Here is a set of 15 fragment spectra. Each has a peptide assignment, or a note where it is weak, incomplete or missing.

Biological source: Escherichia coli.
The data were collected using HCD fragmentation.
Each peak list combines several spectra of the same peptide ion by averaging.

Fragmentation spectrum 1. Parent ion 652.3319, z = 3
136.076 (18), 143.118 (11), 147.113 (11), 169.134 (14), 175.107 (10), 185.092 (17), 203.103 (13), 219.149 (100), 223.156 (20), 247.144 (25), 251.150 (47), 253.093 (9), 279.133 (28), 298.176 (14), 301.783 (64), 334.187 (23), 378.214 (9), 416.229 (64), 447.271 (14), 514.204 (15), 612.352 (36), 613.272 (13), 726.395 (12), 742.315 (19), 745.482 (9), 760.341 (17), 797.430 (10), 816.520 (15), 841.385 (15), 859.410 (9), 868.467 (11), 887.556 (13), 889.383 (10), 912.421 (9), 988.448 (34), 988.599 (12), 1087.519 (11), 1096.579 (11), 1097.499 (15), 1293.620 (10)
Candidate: VFNFDHVEVAANPVHLF - 99%
Order not fixed by the main ion series: V1-F2, N3-H6, P13-V14, H15-F17
Assignments:
a2	219.149
y3	416.229
internal-HL	251.150
y5	612.352
b8	988.448
b2	247.144
internal-PVH	334.187
internal-HL-CO	223.156
b6	760.341
internal-NFDH	514.204
internal-PVHL	447.271
y6	726.395
b9	1087.519
y8	868.467
y10	1096.579
y7	797.430
internal-DH	253.093
b7	859.410

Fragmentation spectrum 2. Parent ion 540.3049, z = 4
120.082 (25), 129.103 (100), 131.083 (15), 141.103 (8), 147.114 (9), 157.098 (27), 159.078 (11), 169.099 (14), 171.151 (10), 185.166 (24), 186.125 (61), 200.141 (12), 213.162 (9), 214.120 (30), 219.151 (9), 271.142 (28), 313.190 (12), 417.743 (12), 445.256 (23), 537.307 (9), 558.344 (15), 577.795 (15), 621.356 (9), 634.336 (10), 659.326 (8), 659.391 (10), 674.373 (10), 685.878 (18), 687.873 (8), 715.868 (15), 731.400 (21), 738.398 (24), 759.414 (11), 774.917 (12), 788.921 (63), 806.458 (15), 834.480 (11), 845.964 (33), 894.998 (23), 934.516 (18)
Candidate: VLTPKASNGN(+0.98)LKQFTINVGR - 45%; VLTPKASN(+0.98)GNLKQFTINVGR - 45%
The site of the modification is ambiguous.
Assignments, taking the likeliest candidate:
internal-NVG	271.142
immonium F	120.082
a2	185.166
y4	445.256
y13++	731.400
y8	934.516
y5	558.344
y7	806.458
y14++	774.917
y12++	674.373
y6	659.391
b2	213.162

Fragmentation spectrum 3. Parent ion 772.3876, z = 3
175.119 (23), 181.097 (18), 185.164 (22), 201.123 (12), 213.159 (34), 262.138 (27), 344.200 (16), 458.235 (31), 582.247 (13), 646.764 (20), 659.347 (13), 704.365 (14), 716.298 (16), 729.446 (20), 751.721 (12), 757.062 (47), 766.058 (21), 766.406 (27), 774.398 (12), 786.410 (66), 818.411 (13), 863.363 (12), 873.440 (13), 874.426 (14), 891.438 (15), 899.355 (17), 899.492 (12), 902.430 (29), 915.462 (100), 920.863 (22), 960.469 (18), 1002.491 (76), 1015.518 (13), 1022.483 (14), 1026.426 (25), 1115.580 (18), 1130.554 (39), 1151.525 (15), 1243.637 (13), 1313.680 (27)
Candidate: VLMLEGC(+57.02)AQPTLSPNTNAATAR - 90%
Order not fixed by the main ion series: V1-L2, L4-T11, L12-S13, T16-A21
Assignments:
y9	915.462
b2	213.159
y9++	458.235
y1	175.119
a2	185.164
y11	1115.580
b3	344.200
y7	704.365
y8	818.411
internal-LS	201.123

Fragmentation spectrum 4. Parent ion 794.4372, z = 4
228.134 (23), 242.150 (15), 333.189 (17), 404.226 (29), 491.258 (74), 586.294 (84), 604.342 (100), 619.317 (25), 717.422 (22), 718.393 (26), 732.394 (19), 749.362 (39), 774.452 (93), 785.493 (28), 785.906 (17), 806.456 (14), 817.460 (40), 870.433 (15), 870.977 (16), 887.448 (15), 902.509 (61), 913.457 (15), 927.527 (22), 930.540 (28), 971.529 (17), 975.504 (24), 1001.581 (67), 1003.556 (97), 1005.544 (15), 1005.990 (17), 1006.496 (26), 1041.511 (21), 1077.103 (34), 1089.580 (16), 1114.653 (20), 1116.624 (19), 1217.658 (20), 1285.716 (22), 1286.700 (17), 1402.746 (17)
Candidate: VPHIGDVVLAIGNPYNLGQTITQGIISATGR - 99%
Order not fixed by the main ion series: V1-D6, G12-N13, P14-L17, G18-Q19, T29-R31
Assignments:
y6	604.342
y10	1003.556
y8	774.452
y5	491.258
b10	1001.581
y9	902.509
b8	817.460
y4	404.226
b9	930.540
b7	718.393
b6	619.317
internal-NL	228.134
b13	1285.716
y7	717.422
b11	1114.653
y12	1217.658
y11	1116.624
y14	1402.746
y3	333.189
b13 iso1	1286.700
internal-AIG	242.150
y16-H2O++	806.456

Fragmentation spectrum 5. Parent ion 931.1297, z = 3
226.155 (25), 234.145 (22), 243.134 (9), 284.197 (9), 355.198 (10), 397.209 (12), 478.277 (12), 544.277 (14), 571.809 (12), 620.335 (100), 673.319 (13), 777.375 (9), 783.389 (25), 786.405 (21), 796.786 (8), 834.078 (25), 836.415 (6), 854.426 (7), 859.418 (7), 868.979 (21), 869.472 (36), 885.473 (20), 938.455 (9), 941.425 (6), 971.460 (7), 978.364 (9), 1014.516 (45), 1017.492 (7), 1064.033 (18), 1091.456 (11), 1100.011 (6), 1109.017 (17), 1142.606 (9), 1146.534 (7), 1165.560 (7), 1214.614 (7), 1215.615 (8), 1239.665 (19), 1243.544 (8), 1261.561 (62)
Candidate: VKGLIEEM(+15.99)ASAYEDPKEVIEFYSK - 90%
Order not fixed by the main ion series: V1-M8, A9-S10, A11-D14, S23-K24
Assignments:
y10++	620.335
y8	1014.516
internal-PK	226.155
y2	234.145
y6	786.405
y7	885.473
y10	1239.665
y4	544.277
y5	673.319
y9++	571.809
y3	397.209
internal-PKE	355.198
y9	1142.606
y16++	938.455
internal-GLI	284.197
internal-IE	243.134
y14++	859.418

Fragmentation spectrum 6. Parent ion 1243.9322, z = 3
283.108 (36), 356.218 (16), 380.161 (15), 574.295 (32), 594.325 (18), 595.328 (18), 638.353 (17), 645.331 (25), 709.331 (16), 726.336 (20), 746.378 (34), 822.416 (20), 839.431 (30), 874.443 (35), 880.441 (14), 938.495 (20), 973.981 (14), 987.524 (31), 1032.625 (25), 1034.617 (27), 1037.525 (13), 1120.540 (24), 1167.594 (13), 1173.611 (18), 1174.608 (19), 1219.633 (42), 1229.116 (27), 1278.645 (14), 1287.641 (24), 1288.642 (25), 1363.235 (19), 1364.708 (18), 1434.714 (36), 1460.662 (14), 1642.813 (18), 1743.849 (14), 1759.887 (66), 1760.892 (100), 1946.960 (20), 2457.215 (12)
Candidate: VLPDN(+0.98)TQAVIDESSWQWPEVFNWLQTAGNVER - 60%; VLPDNTQAVIDESSWQWPEVFN(+0.98)WLQTAGNVER - 15%; VLPDNTQAVIDESSWQ(+0.98)WPEVFNWLQTAGNVER - 10%
The site of the modification is ambiguous.
Assignments, taking the likeliest candidate:
y15 iso1	1760.892
y15	1759.887
y12	1434.714
y8	874.443
y7	746.378
y5	574.295
y9	987.524
y6	645.331
y11 iso1	1288.642
y11	1287.641
b8-H2O	822.416
y10 iso1	1174.608
y10	1173.611
b12-H2O	1278.645
y15++	880.441
y17++	1037.525
b11	1167.594

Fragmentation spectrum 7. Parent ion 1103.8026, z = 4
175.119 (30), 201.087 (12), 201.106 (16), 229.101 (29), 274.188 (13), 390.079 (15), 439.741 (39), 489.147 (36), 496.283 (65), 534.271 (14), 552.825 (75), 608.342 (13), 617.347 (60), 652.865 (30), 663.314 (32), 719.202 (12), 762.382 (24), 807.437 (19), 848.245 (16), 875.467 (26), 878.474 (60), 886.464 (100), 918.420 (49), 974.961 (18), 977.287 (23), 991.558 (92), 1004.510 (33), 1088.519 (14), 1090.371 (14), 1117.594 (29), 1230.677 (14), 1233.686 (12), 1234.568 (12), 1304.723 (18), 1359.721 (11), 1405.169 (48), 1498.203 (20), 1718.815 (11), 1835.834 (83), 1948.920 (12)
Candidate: VPSNPIAQALLEALGEPMLSTSLMLPGSEFTESDPEEIKDR - 90%
Order not fixed by the main ion series: V1-I6, A7-Q8, L11-E12, G15-E16, P17-M24, P26-E32, S33-D34, P35-D40
Assignments:
y7	886.464
b10	991.558
y16	1835.834
b9	878.474
y16++	918.420
y25++	1405.169
y1	175.119
internal-PM	229.101
y27++	1498.203
b8	807.437
b13	1304.723
y17++	974.961
internal-PM-CO	201.106
y9	1088.519
b6	608.342
internal-EA	201.087
b12	1233.686
y17	1948.920

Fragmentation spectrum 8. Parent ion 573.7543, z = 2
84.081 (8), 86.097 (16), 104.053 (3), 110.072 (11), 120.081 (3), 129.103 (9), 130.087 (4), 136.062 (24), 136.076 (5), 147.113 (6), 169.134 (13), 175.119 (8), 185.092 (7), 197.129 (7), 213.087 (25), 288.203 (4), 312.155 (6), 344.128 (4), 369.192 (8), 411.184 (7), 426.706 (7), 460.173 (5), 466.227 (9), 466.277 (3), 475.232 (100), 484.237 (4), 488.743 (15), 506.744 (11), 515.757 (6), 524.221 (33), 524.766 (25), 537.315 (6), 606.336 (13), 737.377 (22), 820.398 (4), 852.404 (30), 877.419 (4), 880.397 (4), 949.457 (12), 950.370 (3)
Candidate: VPDMS(+79.97)AYRK - 99%
Order not fixed by the main ion series: M4-S5, Y7-R8
Assignments:
y8-H3PO4++	475.232
y8++	524.221
y7-H3PO4	852.404
internal-PD	213.087
precursor-H3PO4++	524.766
y6-H3PO4	737.377
y5-H3PO4	606.336
a2	169.134
y8-H3PO4	949.457
y1-H2O	129.103
immonium K-NH3	84.081
y6-H3PO4++	369.192
b2	197.129
y7-H3PO4++	426.706
internal-PD-CO	185.092
y4	537.315
y1	147.113
b3	312.155
immonium Y	136.076
internal-PDM	344.128
y1-NH3	130.087
immonium M	104.053
y3	466.277

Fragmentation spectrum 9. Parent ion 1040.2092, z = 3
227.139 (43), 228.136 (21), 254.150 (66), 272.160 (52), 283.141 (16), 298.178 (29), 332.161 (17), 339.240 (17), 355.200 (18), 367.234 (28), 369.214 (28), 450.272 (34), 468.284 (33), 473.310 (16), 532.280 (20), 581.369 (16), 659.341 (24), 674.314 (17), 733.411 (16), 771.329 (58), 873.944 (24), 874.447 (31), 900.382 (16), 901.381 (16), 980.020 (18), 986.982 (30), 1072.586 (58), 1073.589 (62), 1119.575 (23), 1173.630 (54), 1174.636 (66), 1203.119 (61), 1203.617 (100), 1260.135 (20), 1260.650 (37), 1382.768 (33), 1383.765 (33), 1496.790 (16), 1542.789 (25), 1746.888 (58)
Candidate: VATITLN(+0.98)PAYDLVGFC(+57.02)PEIERGEVNLVK - 90%
Order not fixed by the main ion series: V1-T3, I4-L6, P8-D11, L12-V13, G14-F15, P17-V24, N25-K28
Assignments:
y21++ iso1	1203.617
b3-H2O	254.150
y21++	1203.119
y15	1746.888
b3	272.160
y22++	1260.650
b5-H2O	468.284
y12 iso1	1383.765
y12	1382.768
y15++ iso1	874.447
b4-H2O	367.234
y13	1542.789
y15++	873.944
internal-PAYDLV	659.341
y17++	980.020
internal-PAY	332.161
b6-H2O	581.369
y4	473.310

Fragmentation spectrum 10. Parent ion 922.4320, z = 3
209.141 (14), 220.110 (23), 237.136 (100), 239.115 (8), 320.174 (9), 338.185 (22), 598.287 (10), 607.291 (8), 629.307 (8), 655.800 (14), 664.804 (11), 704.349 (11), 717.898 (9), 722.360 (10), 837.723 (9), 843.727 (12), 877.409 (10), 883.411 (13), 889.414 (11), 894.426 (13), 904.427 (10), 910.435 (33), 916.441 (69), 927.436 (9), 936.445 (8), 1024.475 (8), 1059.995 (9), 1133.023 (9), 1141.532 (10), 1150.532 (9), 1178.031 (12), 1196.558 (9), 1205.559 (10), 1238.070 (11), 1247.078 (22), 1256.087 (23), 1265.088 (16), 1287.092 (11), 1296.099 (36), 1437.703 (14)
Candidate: VHTQYAGHPIAFDDRYGDREFDR - 90%
Order not fixed by the main ion series: A6-H8, P9-D13, R15-Y16, G17-D18, R19-D22
Assignments:
b2	237.136
precursor-H2O+++	916.441
b22++	1296.099
y21-H2O++	1256.087
b3	338.185
y21++	1265.088
a2	209.141
y10-H2O++	655.800
b13	1437.703
b8	894.426
y21+++	843.727
b22-H2O++	1287.092
y5-H2O	704.349
y10++	664.804
y22+++	889.414
y9-H2O++	598.287
y5	722.360
b8-NH3	877.409
y20-H2O++	1205.559
y19-H2O++	1141.532
b3-H2O	320.174
y19++	1150.532
b16-H2O++	927.436
y18-H2O++	1059.995
y9-NH3	1196.558
b5	629.307
y9++	607.291
internal-HT	239.115
y17-H2O++	1024.475
b16++	936.445

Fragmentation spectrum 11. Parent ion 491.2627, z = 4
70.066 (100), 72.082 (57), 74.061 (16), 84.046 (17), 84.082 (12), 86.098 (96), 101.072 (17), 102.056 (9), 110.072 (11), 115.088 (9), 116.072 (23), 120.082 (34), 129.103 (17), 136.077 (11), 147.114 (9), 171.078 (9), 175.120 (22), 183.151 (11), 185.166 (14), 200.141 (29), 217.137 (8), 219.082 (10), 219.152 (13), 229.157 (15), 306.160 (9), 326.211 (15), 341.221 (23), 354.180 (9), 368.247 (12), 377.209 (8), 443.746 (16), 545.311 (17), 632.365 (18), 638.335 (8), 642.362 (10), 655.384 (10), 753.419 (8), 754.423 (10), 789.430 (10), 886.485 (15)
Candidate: VFANRAEAEQTLAALTEK - 60%
Assignments:
immonium L/I	86.098
immonium V	72.082
immonium F	120.082
y6	632.365
immonium E-H2O	84.046
y1-H2O	129.103
immonium Q	101.072
y1++	74.061
a2	219.152
immonium K-NH3	84.082
immonium E	102.056
y1	147.114
y3	377.209

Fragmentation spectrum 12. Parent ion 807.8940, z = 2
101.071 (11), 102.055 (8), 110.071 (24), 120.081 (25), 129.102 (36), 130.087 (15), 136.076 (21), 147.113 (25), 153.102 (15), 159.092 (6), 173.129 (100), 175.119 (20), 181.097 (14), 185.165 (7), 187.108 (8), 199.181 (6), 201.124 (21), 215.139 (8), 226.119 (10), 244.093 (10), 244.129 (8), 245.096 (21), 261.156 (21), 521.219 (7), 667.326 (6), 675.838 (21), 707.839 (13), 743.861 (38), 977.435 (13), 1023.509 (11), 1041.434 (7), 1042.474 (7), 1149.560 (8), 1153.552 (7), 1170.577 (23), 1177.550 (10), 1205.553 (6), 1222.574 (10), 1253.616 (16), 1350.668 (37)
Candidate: TVPM(+15.99)FNEALAELNK + a sodium ion in place of a proton (+21.982 Da) (site open) - 90%
Assignments:
a2	173.129
y12-CH4SO	1350.668
y1-H2O	129.102
y1	147.113
immonium F	120.081
y10	1170.577
y2	261.156
y12-CH4SO++	675.838
b2	201.124
y11-CH4SO	1253.616
y1-NH3	130.087
y12++	707.839
y9	1023.509
b11-CH4SO	1177.550
y2-NH3	244.129
immonium E	102.055
y10-NH3	1153.552

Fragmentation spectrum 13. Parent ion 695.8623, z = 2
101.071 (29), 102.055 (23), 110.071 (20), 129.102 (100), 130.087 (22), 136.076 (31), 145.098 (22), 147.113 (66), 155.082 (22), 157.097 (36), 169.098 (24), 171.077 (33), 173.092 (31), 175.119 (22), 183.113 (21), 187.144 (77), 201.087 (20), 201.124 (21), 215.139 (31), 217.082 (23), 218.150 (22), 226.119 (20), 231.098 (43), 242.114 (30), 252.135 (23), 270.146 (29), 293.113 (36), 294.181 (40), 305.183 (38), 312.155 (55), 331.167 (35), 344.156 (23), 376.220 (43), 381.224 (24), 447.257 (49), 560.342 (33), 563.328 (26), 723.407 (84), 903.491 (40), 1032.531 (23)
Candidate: VSTAESQQLAASAK - 99%
Order not fixed by the main ion series: V1-A4, S6-Q8
Assignments:
y1-H2O	129.102
y1	147.113
y5	447.257
y4	376.220
y9	903.491
y3	305.183
y6	560.342
b3-H2O	270.146
immonium Q	101.071
b2-H2O	169.098
internal-SQQ	344.156
immonium E	102.055
y10	1032.531
y1-NH3	130.087
y2	218.150
y2-NH3	201.124

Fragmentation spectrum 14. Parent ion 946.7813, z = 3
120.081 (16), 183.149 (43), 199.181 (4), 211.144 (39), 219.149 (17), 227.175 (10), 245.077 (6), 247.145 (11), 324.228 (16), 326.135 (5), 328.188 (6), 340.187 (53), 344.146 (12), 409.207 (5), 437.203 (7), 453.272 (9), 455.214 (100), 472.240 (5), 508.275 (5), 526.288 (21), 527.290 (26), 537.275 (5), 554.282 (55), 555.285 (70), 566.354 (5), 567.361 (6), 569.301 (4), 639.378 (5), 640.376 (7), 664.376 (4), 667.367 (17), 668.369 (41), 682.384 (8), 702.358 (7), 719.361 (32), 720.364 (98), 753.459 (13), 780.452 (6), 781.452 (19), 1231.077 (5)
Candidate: VFMGDGC(+57.02)LMEGISHEVC(+57.02)SLAGTLGLGK - 60%
Assignments:
a2	219.149
immonium F	120.081
b2	247.145
y24++	1231.077

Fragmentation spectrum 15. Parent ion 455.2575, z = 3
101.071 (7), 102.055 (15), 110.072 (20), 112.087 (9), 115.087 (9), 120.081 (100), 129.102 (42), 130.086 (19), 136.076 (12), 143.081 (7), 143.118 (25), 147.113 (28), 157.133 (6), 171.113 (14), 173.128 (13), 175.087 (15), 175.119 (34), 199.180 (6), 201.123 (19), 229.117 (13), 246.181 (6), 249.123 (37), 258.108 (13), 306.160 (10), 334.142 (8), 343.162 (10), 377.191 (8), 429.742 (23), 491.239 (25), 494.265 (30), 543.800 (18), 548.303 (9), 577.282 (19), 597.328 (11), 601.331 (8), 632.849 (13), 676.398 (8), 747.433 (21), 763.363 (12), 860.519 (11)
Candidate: VAADFLAKNTSVK - 99%
Order not fixed by the main ion series: A3-F5, N9-S11
Assignments:
immonium F	120.081
y1-H2O	129.102
y1	147.113
a2	143.118
y7	747.433
y1-NH3	130.086
b2	171.113
internal-AAD	258.108
y12++	632.849
y8	860.519
y11++	597.328
y5	548.303
y6	676.398
internal-ADF	334.142
y2	246.181